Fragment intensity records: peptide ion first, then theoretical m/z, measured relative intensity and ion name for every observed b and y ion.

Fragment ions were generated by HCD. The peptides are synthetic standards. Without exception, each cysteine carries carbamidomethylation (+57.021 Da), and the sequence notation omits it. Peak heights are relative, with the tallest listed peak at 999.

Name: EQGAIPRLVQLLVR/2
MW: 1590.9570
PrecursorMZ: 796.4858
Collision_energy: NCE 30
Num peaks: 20
175.119 357 y1
258.108 61 b2
274.187 14 y2
315.130 19 b3
386.167 106 b4
499.251 63 b5
500.355 17 y4
546.812 87 b10^2
547.364 90 y9^2
603.354 99 b11^2
659.896 62 b12^2
667.935 20 y12^2
727.482 18 y6
731.964 999 y13^2
840.567 54 y7
964.557 25 b9
1092.616 52 b10
1205.700 58 b11
1318.784 79 b12
1417.853 180 b13

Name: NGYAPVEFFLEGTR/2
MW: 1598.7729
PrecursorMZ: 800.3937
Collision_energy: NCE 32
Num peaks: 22
172.072 228 b2
175.119 33 y1
276.167 7 y2
333.188 135 y3
335.135 882 b3
406.172 90 b4
462.231 56 y4
503.225 5 b5
549.285 2 y9^2
575.315 68 y5
597.811 126 y10^2
602.293 5 b6
633.330 31 y11^2
722.383 106 y6
731.336 3 b7
869.452 179 y7
998.494 207 y8
1097.563 86 y9
1194.615 999 y10
1265.652 289 y11
1428.716 17 y12
1485.737 2 y13

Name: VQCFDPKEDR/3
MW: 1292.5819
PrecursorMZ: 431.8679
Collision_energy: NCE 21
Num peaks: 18
175.119 22 y1
228.134 89 b2
274.145 5 y4^2
290.146 16 y2
322.672 999 y5^2
380.185 7 y6^2
388.165 46 b3
419.188 42 y3
453.719 29 y7^2
533.735 430 y8^2
535.233 4 b4
547.283 31 y4
560.242 2 b9^2
597.764 138 y9^2
644.336 54 y5
650.260 104 b5
759.363 12 y6
906.432 5 y7

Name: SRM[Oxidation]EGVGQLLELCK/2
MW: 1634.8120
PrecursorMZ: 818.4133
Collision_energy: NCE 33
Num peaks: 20
147.113 226 y1
244.140 50 b2
307.143 999 y2
420.228 424 y3
431.198 77 b8^2
487.740 233 b9^2
520.218 56 b4
544.282 91 b10^2
549.270 282 y4
608.803 107 b11^2
662.354 148 y5
676.308 111 b6
733.330 55 b7
775.438 101 y6
861.388 227 b8
960.518 155 y8
974.472 283 b9
1087.556 203 b10
1216.599 476 b11
1329.683 228 b12

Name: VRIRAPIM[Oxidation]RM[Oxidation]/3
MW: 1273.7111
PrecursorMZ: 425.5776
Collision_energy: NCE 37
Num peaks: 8
166.053 194 y1
256.177 202 b2
263.185 999 b4^2
298.703 303 b5^2
347.230 61 b6^2
403.772 343 b7^2
469.190 63 y3
477.289 139 b8^2

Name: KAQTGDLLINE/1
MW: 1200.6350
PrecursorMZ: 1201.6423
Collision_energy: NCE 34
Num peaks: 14
148.060 13 y1
200.139 58 b2
262.103 59 y2
328.198 206 b3
375.187 32 y3
429.246 133 b4
486.267 144 b5
601.294 724 b6
714.378 626 b7
827.462 999 b8
874.452 27 y8
940.546 614 b9
1002.510 25 y9
1054.589 140 b10

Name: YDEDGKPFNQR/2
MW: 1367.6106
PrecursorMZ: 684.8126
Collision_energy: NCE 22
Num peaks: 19
175.119 31 y1
279.098 82 b2
303.178 25 y2
408.140 50 b3
417.220 26 y3
423.733 84 y7^2
481.246 97 y8^2
523.167 219 b4
545.767 501 y9^2
564.289 22 y4
580.189 81 b5
603.281 69 y10^2
661.342 999 y5
708.284 352 b6
789.437 37 y6
846.458 189 y7
952.405 21 b8
961.485 49 y8
1194.506 16 b10

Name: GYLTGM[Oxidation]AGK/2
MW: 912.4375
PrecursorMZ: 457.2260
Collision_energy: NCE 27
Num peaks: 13
147.113 29 y1
204.134 122 y2
221.092 572 b2
275.171 52 y3
290.642 10 y6^2
334.176 105 b3
347.184 140 y7^2
422.207 27 y4
428.715 10 y8^2
435.224 50 b4
479.228 386 y5
580.276 999 y6
693.360 710 y7

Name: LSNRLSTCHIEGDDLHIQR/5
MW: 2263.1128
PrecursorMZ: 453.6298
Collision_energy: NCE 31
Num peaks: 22
175.119 483 y1
201.123 328 b2
277.164 722 y4^2
303.178 481 y2
333.706 788 y5^2
391.219 145 y6^2
399.207 83 y10^3
416.262 999 y3
444.893 217 y11^3
448.733 68 y7^2
471.267 94 b4
477.244 304 y8^2
535.264 244 b9^2
541.765 292 y9^2
553.320 479 y4
560.930 104 y14^3
598.307 230 y10^2
666.836 101 y11^2
799.865 165 b14^2
896.458 66 y7
953.480 157 y8
1082.522 71 y9